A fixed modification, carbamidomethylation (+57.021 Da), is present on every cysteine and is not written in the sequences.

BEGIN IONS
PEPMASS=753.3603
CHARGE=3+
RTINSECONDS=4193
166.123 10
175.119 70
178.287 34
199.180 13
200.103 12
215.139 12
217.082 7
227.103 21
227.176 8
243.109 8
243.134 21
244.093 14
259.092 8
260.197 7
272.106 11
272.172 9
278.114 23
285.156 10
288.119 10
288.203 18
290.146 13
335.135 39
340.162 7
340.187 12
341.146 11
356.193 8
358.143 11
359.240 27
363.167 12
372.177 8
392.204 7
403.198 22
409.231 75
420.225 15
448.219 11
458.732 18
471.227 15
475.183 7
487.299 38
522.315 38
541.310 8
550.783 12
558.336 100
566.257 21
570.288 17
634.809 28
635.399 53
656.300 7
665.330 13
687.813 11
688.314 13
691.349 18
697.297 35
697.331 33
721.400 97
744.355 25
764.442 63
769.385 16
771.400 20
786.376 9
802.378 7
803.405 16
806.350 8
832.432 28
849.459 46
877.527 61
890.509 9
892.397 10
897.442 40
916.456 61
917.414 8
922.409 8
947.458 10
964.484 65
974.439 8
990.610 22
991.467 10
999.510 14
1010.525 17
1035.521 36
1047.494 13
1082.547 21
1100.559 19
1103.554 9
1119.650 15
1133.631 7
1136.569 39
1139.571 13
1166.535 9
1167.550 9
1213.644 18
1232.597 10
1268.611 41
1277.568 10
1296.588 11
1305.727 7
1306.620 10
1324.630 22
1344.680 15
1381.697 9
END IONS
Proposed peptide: YNGILNQMGMTADQYAQALR - 0.99
Modified residues: none
Error: -1.3 ppm
Backbone bonds with an ion: 16 of 19
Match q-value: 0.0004
From protein: Periplasmic chaperone PpiD (ppiD, P0ADY1)
Precursor neutral mass: 2257.059 Da
Fragment assignments: 175.119 y1, 288.203 y2, 359.240 y3, 487.299 y4, 558.336 y5, 721.400 y6, 849.459 y7, 964.484 y8, 1035.521 y9, 1136.569 y10, 1324.630 y12, 278.114 b2, 335.135 b3, 448.219 b4, 803.405 b7, 991.467 b9, 541.310 y5-17, 832.432 y7-17, 947.458 y8-17, 1306.620 y12-18, 786.376 b7-17, 917.414 b8-17, 974.439 b9-17, 1277.568 b12-17, 420.225 a4, 285.156 internal-NGI, 288.119 internal-TAD, 356.193 internal-LNQ, 363.167 internal-QYA

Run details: Origin (species): Escherichia coli. Sample conditions: run type: fraction series; strain: K12; material: affinity pull-down eluate from cell lysate; genotype: SPA-tagged yacL; treatment: anti-FLAG pull-down, bait YacL; extract: sulfo-SDA crosslinked tryptic peptides, peptide size exclusion fraction; fraction: SEC fraction 09. Peptides were produced with trypsin as the protease. Measured on Orbitrap Fusion Lumos.